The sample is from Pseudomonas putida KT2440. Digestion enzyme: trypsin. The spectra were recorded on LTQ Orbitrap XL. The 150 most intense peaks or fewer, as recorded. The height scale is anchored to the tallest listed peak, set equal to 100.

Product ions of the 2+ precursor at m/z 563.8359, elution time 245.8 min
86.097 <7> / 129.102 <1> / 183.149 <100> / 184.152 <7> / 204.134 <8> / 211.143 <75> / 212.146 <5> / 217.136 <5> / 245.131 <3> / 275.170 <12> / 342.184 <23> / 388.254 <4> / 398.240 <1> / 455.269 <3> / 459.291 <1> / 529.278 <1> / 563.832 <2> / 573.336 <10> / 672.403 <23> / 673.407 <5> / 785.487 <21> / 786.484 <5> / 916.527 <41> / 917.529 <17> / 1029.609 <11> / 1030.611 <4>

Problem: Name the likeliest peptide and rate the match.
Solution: PLMIVNALAGK [secure, 99%]

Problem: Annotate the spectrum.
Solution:
immonium L/I: 86.097
y1-H2O: 129.102
a2: 183.149
a2 M+1: 184.152
y2: 204.134
b2: 211.143
b2 M+1: 212.146
internal LM-CO: 217.136
internal LM: 245.131
y3: 275.170
b3: 342.184
y4: 388.254
internal IVNA: 398.240
b4: 455.269
y5: 459.291
precursor^2: 563.832
y6: 573.336
y7: 672.403
y7 M+1: 673.407
y8: 785.487
y8 M+1: 786.484
y9: 916.527
y9 M+1: 917.529
y10: 1029.609
y10 M+1: 1030.611